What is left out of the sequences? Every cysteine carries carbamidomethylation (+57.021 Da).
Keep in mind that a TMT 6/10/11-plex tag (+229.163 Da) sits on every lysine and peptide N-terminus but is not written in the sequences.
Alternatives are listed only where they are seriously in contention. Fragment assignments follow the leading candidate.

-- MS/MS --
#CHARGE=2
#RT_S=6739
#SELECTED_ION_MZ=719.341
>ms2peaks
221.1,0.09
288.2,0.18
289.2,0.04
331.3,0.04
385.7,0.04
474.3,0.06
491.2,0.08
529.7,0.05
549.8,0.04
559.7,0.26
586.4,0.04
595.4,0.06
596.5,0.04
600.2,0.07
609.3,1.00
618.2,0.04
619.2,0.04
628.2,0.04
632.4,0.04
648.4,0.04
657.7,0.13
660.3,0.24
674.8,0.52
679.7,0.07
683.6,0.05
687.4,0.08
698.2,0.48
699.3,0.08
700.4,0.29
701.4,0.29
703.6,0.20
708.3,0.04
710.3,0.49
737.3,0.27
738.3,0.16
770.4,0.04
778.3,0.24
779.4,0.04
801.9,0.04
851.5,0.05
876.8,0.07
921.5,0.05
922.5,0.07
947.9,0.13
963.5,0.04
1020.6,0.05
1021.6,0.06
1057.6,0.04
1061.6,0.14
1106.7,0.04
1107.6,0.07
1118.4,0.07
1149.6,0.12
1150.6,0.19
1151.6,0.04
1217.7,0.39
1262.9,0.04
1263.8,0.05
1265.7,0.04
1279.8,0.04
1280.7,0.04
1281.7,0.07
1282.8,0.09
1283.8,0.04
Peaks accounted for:
221.1,y2 +MA
660.3,y7
474.3,b2 +LM
618.2,b4 +GS
778.3,b5 +C
1061.6,b8 +PGE
1118.4,b9 +G
1217.7,b10 +V
600.2,b4-H2O
710.3,parent-H2O²⁺
779.4,b5+i
Putative peptide: LMGSCPGEGVMA, 0.99
Chemical formula: C56[13C]4H101N14[15N]O19S3
Monoisotopic mass: 1436.6665 Da
Matched intensity: 23%
Backbone bonds with an ion: 6 of 11
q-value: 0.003
Protein match: Narbonolide/10-deoxymethynolide synthase PikA1 (PAPYR_8948, A0ABQ8U9J5)
Taxon: Paratrimastix pyriformis

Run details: Taxon: Paratrimastix pyriformis. Sample conditions: material: cells; tmt channels: differential centrifugation subcellular fractions (LOPIT). Digestion of the proteins employed trypsin. The mass spectrometer used was Orbitrap Fusion, with CID as the fragmentation method. Expect fragment mass errors of up to 0.5 m/z.